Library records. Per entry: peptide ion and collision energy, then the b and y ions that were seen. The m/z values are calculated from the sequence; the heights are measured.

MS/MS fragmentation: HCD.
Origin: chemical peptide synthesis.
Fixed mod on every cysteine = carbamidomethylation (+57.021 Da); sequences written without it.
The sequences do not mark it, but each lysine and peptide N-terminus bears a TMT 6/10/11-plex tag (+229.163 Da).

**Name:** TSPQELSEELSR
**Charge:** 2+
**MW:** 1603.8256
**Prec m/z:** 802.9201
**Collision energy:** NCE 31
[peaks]
175.119:49% (y1),
262.151:11% (y2),
331.218:80% (b1),
375.235:41% (y3),
418.250:95% (b2),
504.278:40% (y4),
594.299:9% (y10++),
633.320:4% (y5),
643.361:16% (b4),
720.352:20% (y6),
772.404:63% (b5),
833.436:45% (y7),
885.488:42% (b6),
962.479:13% (y8),
972.520:20% (b7),
1090.537:8% (y9),
1101.562:40% (b8),
1187.590:100% (y10),
1230.605:50% (b9),
1274.622:71% (y11),
1343.689:15% (b10),
1430.721:24% (b11)

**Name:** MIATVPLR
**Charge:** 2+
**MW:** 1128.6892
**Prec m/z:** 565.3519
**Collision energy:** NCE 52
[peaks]
175.119:100% (y1),
288.203:4% (y2),
361.211:83% (b1),
385.256:27% (y3),
474.295:61% (b2),
484.324:7% (y4),
545.332:66% (b3),
585.372:2% (y5),
646.380:33% (b4),
656.409:4% (y6),
745.448:2% (b5),
769.493:2% (y7)

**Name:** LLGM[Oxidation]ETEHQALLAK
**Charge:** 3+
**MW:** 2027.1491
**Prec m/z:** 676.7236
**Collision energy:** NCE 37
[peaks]
343.254:20% (b1),
376.276:57% (y1),
447.313:100% (y2),
456.338:15% (b2),
505.321:13% (y7++),
513.360:15% (b3),
560.397:97% (y3),
578.797:35% (b8++),
642.826:49% (b9++),
660.395:10% (b4),
673.481:73% (y4),
678.345:36% (b10++),
734.887:8% (b11++),
744.518:94% (y5),
786.916:1% (y12++),
789.438:12% (b5),
791.429:1% (b12++),
872.577:31% (y6),
890.485:11% (b6),
1009.636:5% (y7),
1019.528:36% (b7),
1138.678:1% (y8),
1156.587:4% (b8)

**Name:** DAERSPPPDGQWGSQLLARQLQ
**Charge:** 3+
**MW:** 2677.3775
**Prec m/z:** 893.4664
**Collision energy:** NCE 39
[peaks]
147.076:29% (y1),
260.160:12% (y2),
345.197:55% (b1),
351.193:61% (b4++),
394.709:16% (b5++),
416.234:40% (b2),
443.235:10% (b6++),
491.761:27% (b7++),
540.288:7% (b8++),
545.277:41% (b3),
597.801:100% (b9++),
615.357:19% (y5),
626.312:13% (b10++),
690.341:34% (b11++),
701.378:18% (b4),
728.441:18% (y6),
783.381:8% (b12++),
788.410:10% (b5),
811.892:8% (b13++),
841.525:12% (y7),
855.408:9% (b14++),
897.468:7% (y16++),
919.437:14% (b15++),
945.995:2% (y17++),
969.584:4% (y8),
975.979:4% (b16++),
1032.521:2% (b17++),
1056.616:9% (y9),
1068.040:2% (b18++),
1113.637:26% (y10),
1167.601:4% (y21++),
1194.595:13% (b9),
1251.617:3% (b10),
1299.717:12% (y11),
1379.675:4% (b11),
1484.797:23% (y13),
1696.877:4% (y15),
1793.929:2% (y16)

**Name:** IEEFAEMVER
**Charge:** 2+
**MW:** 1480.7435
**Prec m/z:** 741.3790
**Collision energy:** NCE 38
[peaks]
175.119:100% (y1),
304.162:6% (y2),
343.254:26% (b1),
403.230:5% (y3),
472.297:37% (b2),
534.270:25% (y4),
601.339:27% (b3),
663.313:4% (y5),
734.350:7% (y6),
748.408:20% (b4),
819.445:23% (b5),
881.419:14% (y7),
948.488:42% (b6),
1010.461:11% (y8),
1079.528:17% (b7),
1139.504:18% (y9),
1178.596:5% (b8),
1307.639:8% (b9)

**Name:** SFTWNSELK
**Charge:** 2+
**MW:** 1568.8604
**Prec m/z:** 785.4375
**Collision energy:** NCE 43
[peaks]
317.202:100% (b1),
376.276:83% (y1),
464.271:70% (b2),
489.360:55% (y2),
565.318:78% (b3),
618.402:16% (y3),
705.434:28% (y4),
751.398:21% (b4),
819.477:27% (y5),
865.441:30% (b5),
952.473:15% (b6),
1005.557:12% (y6),
1081.515:18% (b7),
1106.604:7% (y7),
1194.599:6% (b8)

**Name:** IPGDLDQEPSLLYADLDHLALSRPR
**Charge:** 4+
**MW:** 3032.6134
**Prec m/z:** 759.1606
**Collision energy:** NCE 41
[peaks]
175.119:9% (y1),
272.172:15% (y2),
343.254:96% (b1),
475.288:56% (y8++),
497.328:6% (b3),
515.305:5% (y4),
532.802:4% (y9++),
589.344:27% (y10++),
612.355:100% (b4),
628.389:9% (y5),
646.857:5% (y11++),
682.376:22% (y12++),
699.426:10% (y6),
725.440:20% (b5),
763.907:26% (y13++),
812.510:5% (y7),
820.449:17% (y14++),
840.466:36% (b6),
876.991:6% (y15++),
920.507:10% (y16++),
921.490:5% (b23+++),
949.569:22% (y8),
968.525:9% (b7),
969.034:30% (y17++),
1064.596:6% (y9),
1097.568:15% (b8)

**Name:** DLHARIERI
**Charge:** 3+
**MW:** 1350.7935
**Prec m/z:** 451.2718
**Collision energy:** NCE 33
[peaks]
132.102:9% (y1),
288.203:15% (y2),
298.174:39% (b3++),
333.692:8% (b4++),
343.719:4% (y5++),
345.197:100% (b1),
379.238:8% (y6++),
411.743:21% (b5++),
417.246:14% (y3),
447.767:87% (y7++),
458.281:48% (b2),
468.285:4% (b6++),
504.309:93% (y8++),
530.330:19% (y4),
532.806:49% (b7++),
595.340:11% (b3),
610.857:5% (b8++)